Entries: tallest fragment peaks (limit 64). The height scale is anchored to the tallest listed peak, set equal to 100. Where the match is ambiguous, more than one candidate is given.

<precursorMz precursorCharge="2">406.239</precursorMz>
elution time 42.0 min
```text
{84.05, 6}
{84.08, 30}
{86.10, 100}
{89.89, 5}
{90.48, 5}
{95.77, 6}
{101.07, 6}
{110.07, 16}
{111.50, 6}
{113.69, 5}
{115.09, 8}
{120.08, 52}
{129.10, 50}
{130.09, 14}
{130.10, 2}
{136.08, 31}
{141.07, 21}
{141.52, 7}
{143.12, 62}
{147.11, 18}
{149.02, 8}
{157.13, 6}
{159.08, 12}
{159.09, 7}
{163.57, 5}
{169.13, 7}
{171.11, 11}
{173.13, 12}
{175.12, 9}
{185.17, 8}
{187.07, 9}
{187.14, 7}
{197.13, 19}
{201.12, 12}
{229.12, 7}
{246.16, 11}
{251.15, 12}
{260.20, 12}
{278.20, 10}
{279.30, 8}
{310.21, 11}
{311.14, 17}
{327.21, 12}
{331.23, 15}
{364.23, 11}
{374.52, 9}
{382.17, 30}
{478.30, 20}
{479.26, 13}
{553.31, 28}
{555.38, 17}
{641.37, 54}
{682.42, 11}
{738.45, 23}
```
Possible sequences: {"AVYFALK": 0.98}
Modifications: none
Formula: C41H62N8O9
Calculated mass: 810.4640 Da
Bonds covered: 5 of 6
From protein: CID domain-containing protein (CAALFM_C210700CA, Q5A5P9)
Measured neutral mass: 810.463 Da
Annotated peaks: imm(K-17) (84.08), imm(L/I) (86.10), imm(F) (120.08), y1-18 (129.10), y1-17 (130.09), imm(Y) (136.08), a2 (143.12), y1 (147.11), b2 (171.11), y2 (260.20), int YF (311.14), y3 (331.23), int YFA (382.17), y4 (478.30), y5 (641.37)

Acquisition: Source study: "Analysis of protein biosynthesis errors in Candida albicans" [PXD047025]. The origin of the sample is Candida albicans. Protein cleavage by trypsin. Mass spectrometer used: Q Exactive.